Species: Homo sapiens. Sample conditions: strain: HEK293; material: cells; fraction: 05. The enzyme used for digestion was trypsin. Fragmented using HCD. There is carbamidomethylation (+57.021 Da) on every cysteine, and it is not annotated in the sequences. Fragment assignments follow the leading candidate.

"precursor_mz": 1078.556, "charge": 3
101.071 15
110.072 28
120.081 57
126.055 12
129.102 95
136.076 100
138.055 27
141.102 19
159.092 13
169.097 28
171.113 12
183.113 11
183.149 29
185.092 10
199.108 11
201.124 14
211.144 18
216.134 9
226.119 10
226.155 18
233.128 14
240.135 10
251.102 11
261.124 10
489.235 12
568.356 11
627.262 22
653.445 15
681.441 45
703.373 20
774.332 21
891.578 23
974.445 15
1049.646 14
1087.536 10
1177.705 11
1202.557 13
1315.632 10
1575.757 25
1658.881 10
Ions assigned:
136.076	Y immonium
129.102	y1-H2O+
120.081	F immonium
681.441	b6+
183.149	LP-CO internal
1575.757	y13+
891.578	b8+
627.262	y5+
774.332	y6+
211.144	LP internal
974.445	y8+
101.071	Q immonium
653.445	a6+
201.124	IS internal
233.128	PY-CO internal
1049.646	b10+
1202.557	y10+
489.235	PYLD internal
171.113	LG internal
1177.705	b11+
568.356	b5+
251.102	SY internal
183.113	IS-H2O internal
261.124	PY internal
1087.536	y9+
185.092	SP internal
1315.632	y11+
1658.881	b16+
Proposed peptide: RLLGQLPISAQSYSGSPYLDLSLFSYDDK
How sure: 0.90
Modified residues: none
Chemical formula: C147H225N35O47
Calculated monoisotopic mass: 3232.6292 Da
Bonds covered: 12 of 28
Protein's organism: Homo sapiens
Observed mass: 3232.646 Da
Residues the ladder does not order: R1-Q5, P7-I8, S9-A10, S12-S16, P17-Y18, S22-L23, S25-K29